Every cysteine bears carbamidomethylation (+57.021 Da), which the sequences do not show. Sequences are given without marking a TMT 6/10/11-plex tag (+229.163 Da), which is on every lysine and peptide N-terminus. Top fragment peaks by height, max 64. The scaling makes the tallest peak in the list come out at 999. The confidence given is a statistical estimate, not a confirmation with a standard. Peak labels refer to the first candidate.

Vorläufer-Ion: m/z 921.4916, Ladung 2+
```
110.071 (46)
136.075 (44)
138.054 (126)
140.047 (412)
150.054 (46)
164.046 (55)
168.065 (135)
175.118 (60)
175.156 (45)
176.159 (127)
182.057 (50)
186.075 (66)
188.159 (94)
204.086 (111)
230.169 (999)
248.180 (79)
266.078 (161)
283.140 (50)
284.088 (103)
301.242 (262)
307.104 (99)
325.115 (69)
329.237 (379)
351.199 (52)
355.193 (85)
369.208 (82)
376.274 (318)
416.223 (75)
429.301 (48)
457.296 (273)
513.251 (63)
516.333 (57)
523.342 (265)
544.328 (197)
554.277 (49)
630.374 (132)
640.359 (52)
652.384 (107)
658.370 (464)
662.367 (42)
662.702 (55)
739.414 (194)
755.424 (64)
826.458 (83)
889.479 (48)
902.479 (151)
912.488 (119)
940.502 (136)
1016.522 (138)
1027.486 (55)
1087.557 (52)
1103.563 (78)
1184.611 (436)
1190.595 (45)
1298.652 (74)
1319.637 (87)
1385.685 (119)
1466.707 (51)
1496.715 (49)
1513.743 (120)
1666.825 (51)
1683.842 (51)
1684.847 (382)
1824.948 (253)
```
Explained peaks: 376.274 y1, 523.342 y2, 652.384 y3, 739.414 y4, 902.479 y5, 1016.522 y6, 1087.557 y7, 1184.611 y8, 1298.652 y9, 1385.685 y10, 1513.743 y11, 329.237 b1, 457.296 b2, 544.328 b3, 658.370 b4, 755.424 b5, 826.458 b6, 940.502 b7, 1103.563 b8, 1190.595 b9, 1319.637 b10, 1466.707 b11, 1496.715 y11-NH3, 640.359 b4-H2O, 301.242 a1, 429.301 a2, 516.333 a3, 630.374 a4, 912.488 p-H2O(2+), 283.140 NPA internal, 136.075 imm Y, 230.169 cleaved tag
Sequence: VQSNPANYSEFK
Certainty: 99%
Not ruled out: -
Calculated monoisotopic mass: 1840.9725 Da
Mass error: -2.1 ppm
Intensity explained: 64%
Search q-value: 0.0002
Protein: Dolichyl-diphosphooligosaccharide--protein glycosyltransferase subunit DAD1 (NEMVEDRAFT_v1g191508, A7SMZ2)
Protein positions: 77-88
Protein's organism: Nematostella vectensis
Order taken from the database: none

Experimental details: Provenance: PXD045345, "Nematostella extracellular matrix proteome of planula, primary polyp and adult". The sample comes from Nematostella vectensis. The protein sample was treated with trypsin for digestion. Acquisition instrument: Q Exactive.